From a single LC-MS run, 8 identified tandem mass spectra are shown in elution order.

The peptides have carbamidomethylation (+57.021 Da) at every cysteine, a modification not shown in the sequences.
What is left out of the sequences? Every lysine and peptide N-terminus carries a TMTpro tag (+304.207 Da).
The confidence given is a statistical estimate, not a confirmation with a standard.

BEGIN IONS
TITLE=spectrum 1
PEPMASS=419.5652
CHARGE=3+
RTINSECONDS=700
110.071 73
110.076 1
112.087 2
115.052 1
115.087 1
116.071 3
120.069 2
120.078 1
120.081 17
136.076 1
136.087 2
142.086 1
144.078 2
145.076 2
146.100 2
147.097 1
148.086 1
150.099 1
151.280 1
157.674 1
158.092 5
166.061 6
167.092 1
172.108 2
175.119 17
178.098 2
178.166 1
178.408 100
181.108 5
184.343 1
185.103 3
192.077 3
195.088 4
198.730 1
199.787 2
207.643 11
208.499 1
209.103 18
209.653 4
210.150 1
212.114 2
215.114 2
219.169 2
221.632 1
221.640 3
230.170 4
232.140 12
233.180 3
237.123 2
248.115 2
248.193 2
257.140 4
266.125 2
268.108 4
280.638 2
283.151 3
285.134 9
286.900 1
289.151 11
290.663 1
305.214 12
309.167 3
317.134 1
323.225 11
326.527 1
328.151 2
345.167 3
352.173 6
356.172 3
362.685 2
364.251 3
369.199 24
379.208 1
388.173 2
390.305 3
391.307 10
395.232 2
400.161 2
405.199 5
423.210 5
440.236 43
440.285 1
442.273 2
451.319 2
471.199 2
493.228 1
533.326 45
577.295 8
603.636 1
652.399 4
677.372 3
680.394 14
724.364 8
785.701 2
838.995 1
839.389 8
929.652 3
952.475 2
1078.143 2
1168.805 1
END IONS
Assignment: LDFHAHGR
Posterior probability: 99%
PTMs: only the fixed ones; Theoretical neutral mass: 1255.6746 Da; Matched intensity: 60%; Protein match: Disintegrin and metalloproteinase domain-containing protein 10 (ADAM10, O14672)
Peak annotations: 110.071 immonium H, 112.087 immonium R-NH3, 120.081 immonium F, 158.092 y1-NH3, 167.092 internal HG-CO, 175.119 y1, 181.108 internal HA-CO, 185.103 y3++, 195.088 internal HG, 209.103 internal HA, 215.114 y2-NH3, 232.140 y2, 257.140 internal FH-CO, 266.125 internal AHG, 280.638 y5-NH3++, 285.134 internal FH, 289.151 y5++, 305.214 whole tag, 352.173 y3-NH3, 356.172 internal FHA, 362.685 y6++, 369.199 y3, 390.305 a1, 400.161 internal DFH, 423.210 y4-NH3, 440.236 y4, 471.199 internal DFHA, 493.228 internal FHAH, 533.326 b2, 577.295 y5, 652.399 a3, 680.394 b3, 724.364 y6, 839.389 y7

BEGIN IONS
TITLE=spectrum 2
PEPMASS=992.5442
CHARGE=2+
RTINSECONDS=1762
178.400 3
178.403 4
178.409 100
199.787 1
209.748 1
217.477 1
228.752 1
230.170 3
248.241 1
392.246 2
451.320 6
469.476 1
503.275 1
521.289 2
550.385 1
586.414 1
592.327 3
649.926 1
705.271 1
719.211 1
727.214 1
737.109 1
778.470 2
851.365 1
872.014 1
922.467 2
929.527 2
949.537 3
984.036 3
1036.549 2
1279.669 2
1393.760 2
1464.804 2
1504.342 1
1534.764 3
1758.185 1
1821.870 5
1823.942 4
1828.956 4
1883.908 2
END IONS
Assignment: SEALGCLGGGNNVK
Posterior probability: 90%
PTMs: only the fixed ones; Theoretical neutral mass: 1983.0705 Da; Matched intensity: 14%; Protein match: Centrosomal protein of 192 kDa (CEP192, Q8TEP8)
Peak annotations: 392.246 b1, 451.320 y1, 503.275 b2-H2O, 521.289 b2, 550.385 y2, 592.327 b3, 778.470 y4, 922.467 b6, 949.537 y7, 984.036 p-NH3++, 1279.669 y10

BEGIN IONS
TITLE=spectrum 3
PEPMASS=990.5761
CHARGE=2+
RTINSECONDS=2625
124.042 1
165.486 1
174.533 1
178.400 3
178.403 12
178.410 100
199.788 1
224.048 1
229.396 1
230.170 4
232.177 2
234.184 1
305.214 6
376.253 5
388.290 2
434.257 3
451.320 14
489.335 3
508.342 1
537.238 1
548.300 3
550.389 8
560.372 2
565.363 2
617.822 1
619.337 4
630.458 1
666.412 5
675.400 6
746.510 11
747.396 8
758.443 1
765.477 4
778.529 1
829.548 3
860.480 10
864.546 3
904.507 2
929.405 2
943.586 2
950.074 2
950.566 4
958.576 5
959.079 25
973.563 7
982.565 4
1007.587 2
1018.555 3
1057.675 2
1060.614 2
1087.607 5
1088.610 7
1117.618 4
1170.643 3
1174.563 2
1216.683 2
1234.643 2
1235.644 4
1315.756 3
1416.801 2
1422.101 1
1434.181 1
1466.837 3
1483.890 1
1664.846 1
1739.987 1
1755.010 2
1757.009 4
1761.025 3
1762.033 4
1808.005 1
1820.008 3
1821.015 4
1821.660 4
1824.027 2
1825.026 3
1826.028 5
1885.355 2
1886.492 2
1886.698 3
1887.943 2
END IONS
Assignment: ENAQLLNM[Oxidation]PVVK
Posterior probability: 99%
PTMs: oxidation on M8; Theoretical neutral mass: 1979.1371 Da; Matched intensity: 26%; Protein match: HAUS augmin-like complex subunit 3 (HAUS3, Q68CZ6)
Peak annotations: 305.214 whole tag, 434.257 b1, 451.320 y1, 548.300 b2, 550.389 y2, 619.337 b3, 746.510 y4, 747.396 b4, 829.548 y5-CH4SO, 860.480 b5, 943.586 y6-CH4SO, 958.576 p-CH4SO++, 973.563 b6, 1007.587 y6, 1087.607 b7, 1088.610 b7 M+1, 1170.643 b8-CH4SO, 1234.643 b8

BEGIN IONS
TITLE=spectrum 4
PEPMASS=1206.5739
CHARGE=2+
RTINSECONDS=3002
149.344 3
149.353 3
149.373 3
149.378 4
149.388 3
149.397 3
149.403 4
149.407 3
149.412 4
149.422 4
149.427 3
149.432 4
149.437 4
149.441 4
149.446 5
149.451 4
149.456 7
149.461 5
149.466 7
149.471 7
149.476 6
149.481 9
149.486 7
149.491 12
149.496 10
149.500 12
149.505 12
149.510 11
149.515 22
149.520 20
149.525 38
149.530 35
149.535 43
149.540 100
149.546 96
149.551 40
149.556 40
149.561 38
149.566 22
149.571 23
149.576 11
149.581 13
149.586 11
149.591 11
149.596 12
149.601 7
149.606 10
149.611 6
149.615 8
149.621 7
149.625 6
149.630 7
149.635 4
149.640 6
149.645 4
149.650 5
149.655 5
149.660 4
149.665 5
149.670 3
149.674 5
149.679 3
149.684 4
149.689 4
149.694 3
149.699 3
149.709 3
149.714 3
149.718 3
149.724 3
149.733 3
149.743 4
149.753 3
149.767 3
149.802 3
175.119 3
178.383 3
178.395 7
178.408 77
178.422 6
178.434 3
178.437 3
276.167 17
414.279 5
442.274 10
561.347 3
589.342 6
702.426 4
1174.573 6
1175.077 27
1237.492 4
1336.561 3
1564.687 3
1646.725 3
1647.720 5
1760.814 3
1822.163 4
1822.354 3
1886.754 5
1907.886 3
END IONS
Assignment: HFIM[Oxidation]QVVCEATQCPDTR
Posterior probability: 90%
PTMs: oxidation on M4; Theoretical neutral mass: 2411.1357 Da; Matched intensity: 7%; Protein match: Importin subunit beta-1 (KPNB1, Q14974)
Peak annotations: 175.119 y1, 276.167 y2, 414.279 a1, 442.274 b1, 561.347 a2, 589.342 b2, 702.426 b3, 1174.573 p-CH4SO++, 1237.492 y10, 1336.561 y11, 1646.725 y14-CH4SO, 1647.720 y14-CH4SO M+1, 1907.886 b13-NH3

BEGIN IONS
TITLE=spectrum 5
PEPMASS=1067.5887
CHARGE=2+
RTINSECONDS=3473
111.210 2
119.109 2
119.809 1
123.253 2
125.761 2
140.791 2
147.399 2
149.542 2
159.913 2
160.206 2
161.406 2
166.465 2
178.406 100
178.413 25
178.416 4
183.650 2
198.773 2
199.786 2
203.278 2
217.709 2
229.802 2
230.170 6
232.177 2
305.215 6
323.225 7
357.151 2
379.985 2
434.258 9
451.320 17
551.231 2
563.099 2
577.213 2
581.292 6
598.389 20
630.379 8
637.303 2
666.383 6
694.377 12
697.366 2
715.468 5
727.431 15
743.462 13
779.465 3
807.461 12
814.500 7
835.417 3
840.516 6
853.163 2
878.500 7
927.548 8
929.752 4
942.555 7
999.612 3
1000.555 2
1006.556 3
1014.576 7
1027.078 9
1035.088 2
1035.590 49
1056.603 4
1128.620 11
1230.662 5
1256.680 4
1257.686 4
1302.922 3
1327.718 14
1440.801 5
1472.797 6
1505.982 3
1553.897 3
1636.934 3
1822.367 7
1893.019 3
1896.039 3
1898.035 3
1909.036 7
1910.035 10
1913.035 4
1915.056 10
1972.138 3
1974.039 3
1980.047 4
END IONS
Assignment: EM[Oxidation]LIAQNSSLEFK
Posterior probability: 99%
PTMs: oxidation on M2; Theoretical neutral mass: 2133.1637 Da; Matched intensity: 49%; Protein match: E3 ubiquitin-protein transferase RMND5A (RMND5A, Q9H871)
Peak annotations: 305.215 whole tag, 434.258 b1, 451.320 y1, 581.292 b2, 598.389 y2, 630.379 b3-CH4SO, 666.383 a3, 694.377 b3, 727.431 y3, 743.462 b4-CH4SO, 779.465 a4, 807.461 b4, 814.500 b5-CH4SO, 840.516 y4, 878.500 b5, 927.548 y5, 942.555 b6-CH4SO, 1006.556 b6, 1014.576 y6, 1035.590 p-CH4SO++, 1056.603 b7-CH4SO, 1128.620 y7, 1230.662 b9-CH4SO, 1256.680 y8, 1257.686 y8 M+1, 1327.718 y9, 1440.801 y10, 1472.797 b11-CH4SO, 1553.897 y11, 1636.934 y12-CH4SO

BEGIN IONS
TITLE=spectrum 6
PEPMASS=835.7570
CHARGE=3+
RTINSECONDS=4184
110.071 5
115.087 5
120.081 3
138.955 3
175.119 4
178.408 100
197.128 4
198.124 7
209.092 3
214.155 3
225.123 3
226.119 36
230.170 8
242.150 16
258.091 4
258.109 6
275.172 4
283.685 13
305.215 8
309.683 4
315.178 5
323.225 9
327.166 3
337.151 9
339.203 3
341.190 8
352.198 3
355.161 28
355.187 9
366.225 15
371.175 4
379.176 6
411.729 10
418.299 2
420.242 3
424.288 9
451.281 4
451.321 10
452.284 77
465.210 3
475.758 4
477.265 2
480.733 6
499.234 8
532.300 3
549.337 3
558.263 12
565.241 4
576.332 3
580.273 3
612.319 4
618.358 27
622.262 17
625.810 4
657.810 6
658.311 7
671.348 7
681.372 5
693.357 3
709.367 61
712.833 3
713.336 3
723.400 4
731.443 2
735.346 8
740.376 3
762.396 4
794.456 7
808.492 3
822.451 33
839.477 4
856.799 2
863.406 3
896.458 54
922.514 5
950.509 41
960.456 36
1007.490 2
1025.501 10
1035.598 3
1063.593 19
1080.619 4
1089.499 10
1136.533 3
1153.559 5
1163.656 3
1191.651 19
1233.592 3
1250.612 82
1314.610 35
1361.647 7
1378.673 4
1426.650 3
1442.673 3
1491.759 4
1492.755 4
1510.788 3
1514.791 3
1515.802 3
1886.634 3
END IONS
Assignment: FPCLQLQPQEPQIGGEGM[Oxidation]R
Posterior probability: 99%
PTMs: oxidation on M18; Theoretical neutral mass: 2504.2477 Da; Matched intensity: 64%; Protein match: tRNA (cytosine(72)-C(5))-methyltransferase NSUN6 (NSUN6, Q8TEA1)
Peak annotations: 120.081 immonium F, 175.119 y1, 305.215 whole tag, 315.178 y3-CH4SO, 337.151 internal PQE-H2O, 339.203 internal LQP, 355.161 internal PQE, 371.175 internal PCL, 379.176 y3, 424.288 a1, 452.284 b1, 480.733 y9++, 499.234 internal PCLQ, 549.337 b2, 558.263 y6-CH4SO, 565.241 y5, 580.273 internal PQEPQ, 612.319 internal PCLQL, 622.262 y6, 625.810 y12-CH4SO++, 657.810 y12++, 658.311 y12++ M+1, 671.348 y7-CH4SO, 681.372 a3, 693.357 internal PQEPQI, 709.367 b3, 712.833 y13-H2O++, 713.336 y13-H2O++ M+1, 735.346 y7, 740.376 internal PCLQLQ, 794.456 a4, 822.451 b4, 863.406 y8, 896.458 y9-CH4SO, 922.514 a5, 950.509 b5, 960.456 y9, 1025.501 y10-CH4SO, 1035.598 a6, 1063.593 b6, 1089.499 y10, 1153.559 y11-CH4SO, 1163.656 a7, 1191.651 b7, 1250.612 y12-CH4SO, 1314.610 y12, 1378.673 y13-CH4SO, 1442.673 y13, 1491.759 y14-CH4SO, 1492.755 y14-CH4SO M+1

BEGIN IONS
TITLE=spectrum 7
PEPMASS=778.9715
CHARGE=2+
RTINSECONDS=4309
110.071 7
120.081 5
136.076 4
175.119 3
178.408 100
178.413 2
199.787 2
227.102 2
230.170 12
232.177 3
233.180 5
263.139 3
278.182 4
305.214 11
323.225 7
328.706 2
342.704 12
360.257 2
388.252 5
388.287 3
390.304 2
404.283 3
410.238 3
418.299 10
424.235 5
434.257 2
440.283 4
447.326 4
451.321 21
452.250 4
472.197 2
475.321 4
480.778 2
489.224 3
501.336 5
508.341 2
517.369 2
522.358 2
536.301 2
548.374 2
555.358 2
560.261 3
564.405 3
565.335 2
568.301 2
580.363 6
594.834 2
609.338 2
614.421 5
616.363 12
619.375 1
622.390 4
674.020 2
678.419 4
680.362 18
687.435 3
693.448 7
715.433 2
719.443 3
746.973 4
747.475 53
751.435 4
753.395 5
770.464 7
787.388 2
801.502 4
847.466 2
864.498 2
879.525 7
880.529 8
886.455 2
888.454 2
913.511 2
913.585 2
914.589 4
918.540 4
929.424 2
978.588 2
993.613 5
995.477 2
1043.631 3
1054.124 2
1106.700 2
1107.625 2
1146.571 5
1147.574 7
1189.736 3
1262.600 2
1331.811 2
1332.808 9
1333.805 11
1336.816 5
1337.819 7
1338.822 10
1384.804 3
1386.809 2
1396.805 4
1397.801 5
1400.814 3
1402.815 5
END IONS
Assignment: M[Oxidation]IIWLEK
Posterior probability: 90%
PTMs: oxidation on M1; Theoretical neutral mass: 1555.9293 Da; Matched intensity: 15%; Protein match: Transmembrane protein 245 (TMEM245, Q9H330)
Peak annotations: 305.214 whole tag, 451.321 y1, 452.250 b1, 501.336 b2-CH4SO, 565.335 b2, 580.363 y2, 614.421 b3-CH4SO, 678.419 b3, 693.448 y3, 746.973 p-CH4SO++, 770.464 p-NH3++, 864.498 b4, 879.525 y4, 913.585 b5-CH4SO

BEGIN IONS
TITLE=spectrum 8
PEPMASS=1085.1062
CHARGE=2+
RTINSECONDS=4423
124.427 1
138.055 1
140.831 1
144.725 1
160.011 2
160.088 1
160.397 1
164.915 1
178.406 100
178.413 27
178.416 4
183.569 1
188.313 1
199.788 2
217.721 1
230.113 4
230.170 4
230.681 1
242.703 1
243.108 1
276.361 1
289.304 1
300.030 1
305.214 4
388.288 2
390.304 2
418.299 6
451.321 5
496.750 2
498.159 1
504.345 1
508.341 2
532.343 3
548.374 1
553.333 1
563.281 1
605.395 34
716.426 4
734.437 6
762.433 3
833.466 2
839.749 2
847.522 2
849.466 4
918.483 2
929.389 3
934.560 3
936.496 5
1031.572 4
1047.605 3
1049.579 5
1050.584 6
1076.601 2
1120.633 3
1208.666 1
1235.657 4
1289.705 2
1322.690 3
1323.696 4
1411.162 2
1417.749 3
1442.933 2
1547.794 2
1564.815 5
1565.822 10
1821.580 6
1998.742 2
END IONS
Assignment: INTESSLWSLEPGK
Posterior probability: 99%
PTMs: only the fixed ones; Theoretical neutral mass: 2168.1974 Da; Matched intensity: 37%; Protein match: NudC domain-containing protein 3 (NUDCD3, Q8IVD9)
Peak annotations: 305.214 whole tag, 390.304 a1, 418.299 b1, 451.321 y1, 504.345 a2, 508.341 y2, 532.343 b2, 605.395 y3, 716.426 y4-H2O, 734.437 y4, 762.433 b4, 847.522 y5, 849.466 b5, 918.483 b6-H2O, 934.560 y6, 936.496 b6, 1031.572 b7-H2O, 1049.579 b7, 1050.584 b7 M+1, 1076.601 p-NH3++, 1120.633 y7, 1235.657 b8, 1322.690 b9, 1323.696 b9 M+1, 1547.794 b11-NH3, 1564.815 b11

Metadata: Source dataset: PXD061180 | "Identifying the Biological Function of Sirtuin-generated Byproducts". Organism: Homo sapiens. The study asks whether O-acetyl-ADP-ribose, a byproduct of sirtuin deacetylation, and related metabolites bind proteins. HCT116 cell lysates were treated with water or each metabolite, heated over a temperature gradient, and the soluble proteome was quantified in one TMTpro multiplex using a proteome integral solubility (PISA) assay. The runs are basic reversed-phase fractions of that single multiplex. Sample details: strain: HCT116; material: cell lysate; extract: soluble fraction after 48-58 °C heat gradient; multiplexed treatments: water control, O-acetyl-ADP-ribose, ADP-ribose, nicotinamide, NAD, AMP (1 mM each). Enzymatic digestion was performed using trypsin. Note that the data were acquired on Orbitrap Fusion Lumos with HCD fragmentation.